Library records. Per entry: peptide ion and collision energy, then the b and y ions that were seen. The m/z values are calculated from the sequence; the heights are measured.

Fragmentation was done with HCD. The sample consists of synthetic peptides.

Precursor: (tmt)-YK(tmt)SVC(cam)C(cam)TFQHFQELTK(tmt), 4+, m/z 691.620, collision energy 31
<pre>
375.75 [3.00] b(2)^2
376.28 [36.01] y(1)
393.23 [2.00] b(1)
419.27 [3.00] b(3)^2
468.80 [16.00] b(4)^2
477.32 [49.00] y(2)
548.81 [8.00] b(5)^2
566.32 [13.00] y(7)^2
590.41 [39.99] y(3)
590.63 [43.99] b(10)^3
628.83 [12.00] b(6)^2
639.66 [18.99] b(11)^3
679.35 [25.00] b(7)^2
682.34 [31.01] b(12)^3
719.45 [41.99] y(4)
725.36 [34.01] b(13)^3
752.89 [32.01] b(8)^2
754.41 [6.00] y(10)^2
763.05 [9.00] b(14)^3
791.08 [4.00] y(15)^3
816.92 [100.00] b(9)^2
847.51 [52.98] y(5)
885.45 [15.00] b(10)^2
994.58 [32.01] y(6)
1131.64 [3.00] y(7)
</pre>

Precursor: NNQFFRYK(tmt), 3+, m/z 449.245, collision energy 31
<pre>
229.09 [9.00] b(2)
348.22 [27.00] y(3)^2
357.15 [3.00] b(3)
376.28 [24.00] y(1)
421.76 [100.00] y(4)^2
495.29 [81.01] y(5)^2
539.34 [15.00] y(2)
559.32 [56.01] y(6)^2
616.34 [29.00] y(7)^2
</pre>

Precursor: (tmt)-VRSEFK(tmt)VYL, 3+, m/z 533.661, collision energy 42
<pre>
132.10 [27.27] y(1)
243.17 [60.60] b(2)^2
286.69 [18.18] b(3)^2
295.17 [100.00] y(2)
329.24 [48.49] b(1)
351.21 [93.95] b(4)^2
394.23 [3.03] y(3)
424.75 [21.22] b(5)^2
485.34 [15.15] b(2)
572.37 [9.09] b(3)
603.37 [60.60] b(6)^2
635.87 [9.09] y(8)^2
652.91 [18.18] b(7)^2
701.41 [27.27] b(4)
751.49 [18.18] y(4)
848.48 [69.68] b(5)
898.56 [18.18] y(5)
1027.60 [6.06] y(6)
1114.63 [12.12] y(7)
</pre>

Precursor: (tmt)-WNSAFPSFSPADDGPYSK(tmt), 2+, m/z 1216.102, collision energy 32
<pre>
376.28 [21.00] y(1)
416.25 [15.00] b(1)
463.31 [20.00] y(2)
530.29 [14.00] b(2)
617.32 [18.01] b(3)
688.36 [49.00] b(4)
723.42 [7.00] y(4)
780.45 [100.00] y(5)
798.89 [3.00] y(13)^2
835.43 [81.01] b(5)
895.47 [26.00] y(6)
1010.50 [5.00] y(7)
1019.51 [6.00] b(7)
1166.58 [7.00] b(8)
1178.59 [15.00] y(9)
1253.62 [7.00] b(9)
1265.62 [9.00] y(10)
1596.77 [7.00] y(13)
1651.76 [4.00] b(13)
</pre>

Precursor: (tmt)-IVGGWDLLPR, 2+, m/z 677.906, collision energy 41
<pre>
175.12 [26.00] y(1)
272.17 [50.98] y(2)
343.25 [62.99] b(1)
385.26 [11.00] y(3)
442.32 [26.00] b(2)
498.34 [100.00] y(4)
499.34 [37.99] b(3)
556.37 [18.99] b(4)
613.37 [5.00] y(5)
742.44 [7.00] b(5)
799.45 [2.00] y(6)
856.47 [4.00] y(7)
857.47 [85.01] b(6)
913.49 [14.00] y(8)
970.56 [16.00] b(7)
1012.56 [20.00] y(9)
1083.64 [3.00] b(8)
</pre>

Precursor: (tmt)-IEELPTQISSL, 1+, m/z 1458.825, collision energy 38
<pre>
343.25 [20.00] b(1)
472.30 [40.99] b(2)
601.34 [100.00] b(3)
714.42 [33.01] b(4)
811.48 [3.00] b(5)
912.52 [4.00] b(6)
1040.58 [5.00] b(7)
</pre>

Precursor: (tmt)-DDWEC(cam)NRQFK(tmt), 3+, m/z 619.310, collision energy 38
<pre>
262.18 [2.00] y(2)^2
345.20 [32.01] b(1)
376.28 [52.00] y(1)
404.26 [7.00] y(4)^2
460.22 [100.00] b(2)
461.28 [5.00] y(5)^2
523.34 [50.98] y(2)
541.29 [37.99] y(6)^2
603.26 [22.00] b(7)^2
605.81 [11.00] y(7)^2
646.30 [33.01] b(3)
651.40 [32.01] y(3)
667.29 [6.00] b(8)^2
698.85 [79.00] y(8)^2
740.83 [5.00] b(9)^2
756.37 [28.00] y(9)^2
775.35 [40.99] b(4)
935.38 [7.00] b(5)
1049.42 [4.00] b(6)
</pre>

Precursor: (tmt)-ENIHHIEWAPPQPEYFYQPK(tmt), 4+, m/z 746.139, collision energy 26
<pre>
237.17 [7.00] y(2)^2
301.20 [2.00] y(3)^2
376.28 [10.00] y(1)
382.73 [2.00] y(4)^2
430.73 [2.00] b(5)^2
473.33 [100.00] y(2)
486.26 [3.00] b(10)^3
487.27 [2.00] b(6)^2
537.79 [2.00] y(6)^2
551.80 [4.00] b(7)^2
561.29 [4.00] b(12)^3
593.64 [2.00] b(13)^3
601.39 [17.00] y(3)
636.66 [13.00] b(14)^3
644.84 [9.00] b(8)^2
650.84 [11.00] y(8)^2
680.35 [56.01] b(9)^2
691.01 [7.00] b(15)^3
723.40 [2.00] b(4)
728.88 [8.00] b(10)^2
764.45 [22.00] y(4)
811.92 [2.00] y(11)^2
841.44 [95.02] b(12)^2
860.46 [2.00] b(5)
911.52 [8.00] y(5)
940.48 [2.00] y(13)^2
954.48 [17.00] b(14)^2
973.54 [2.00] b(6)
1036.02 [11.00] b(15)^2
1074.58 [5.00] y(6)
1109.55 [6.00] b(16)^2
1191.08 [2.00] b(17)^2
1300.68 [3.00] y(8)
1359.70 [10.00] b(9)
</pre>

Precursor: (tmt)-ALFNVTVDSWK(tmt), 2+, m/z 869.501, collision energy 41
<pre>
301.21 [100.00] b(1)
376.28 [42.99] y(1)
414.29 [66.02] b(2)
561.36 [34.01] b(3)
562.36 [26.00] y(2)
649.39 [40.99] y(3)
675.40 [52.00] b(4)
764.41 [12.00] y(4)
774.47 [16.00] b(5)
863.48 [6.00] y(5)
875.52 [10.00] b(6)
964.53 [8.00] y(6)
974.59 [2.00] b(7)
1063.60 [2.00] y(7)
1089.61 [6.00] b(8)
1176.65 [1.00] b(9)
1177.64 [3.00] y(8)
1324.71 [1.00] y(9)
</pre>

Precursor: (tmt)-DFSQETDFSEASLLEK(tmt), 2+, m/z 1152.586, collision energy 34
<pre>
345.20 [60.01] b(1)
376.28 [100.00] y(1)
492.27 [26.00] b(2)
505.32 [56.01] y(2)
579.30 [29.00] b(3)
618.40 [45.00] y(3)
707.36 [34.01] b(4)
731.49 [26.00] y(4)
818.52 [29.00] y(5)
836.40 [50.00] b(5)
889.56 [38.99] y(6)
937.45 [23.00] b(6)
1018.60 [16.00] y(7)
1052.47 [85.99] b(7)
1105.63 [28.00] y(8)
1199.54 [26.00] b(8)
1252.70 [62.99] y(9)
1286.57 [14.00] b(9)
1367.73 [18.01] y(10)
1415.62 [18.01] b(10)
1468.77 [14.00] y(11)
1486.65 [10.00] b(11)
1573.69 [13.00] b(12)
1597.82 [13.00] y(12)
1686.77 [7.00] b(13)
1928.90 [5.00] b(15)
</pre>

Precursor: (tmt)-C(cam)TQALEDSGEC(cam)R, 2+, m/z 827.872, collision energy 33
<pre>
175.12 [14.00] y(1)
335.15 [33.01] y(2)
390.20 [22.00] b(1)
491.25 [9.00] b(2)
521.21 [3.00] y(4)
608.25 [100.00] y(5)
619.31 [21.00] b(3)
690.34 [20.00] b(4)
723.27 [14.00] y(6)
803.43 [20.00] b(5)
852.32 [7.00] y(7)
932.47 [22.00] b(6)
965.40 [9.00] y(8)
1036.44 [10.00] y(9)
1047.50 [52.00] b(7)
1134.53 [4.00] b(8)
1164.49 [6.00] y(10)
1191.55 [2.00] b(9)
1265.54 [13.00] y(11)
1320.59 [13.00] b(10)
1480.62 [4.00] b(11)
</pre>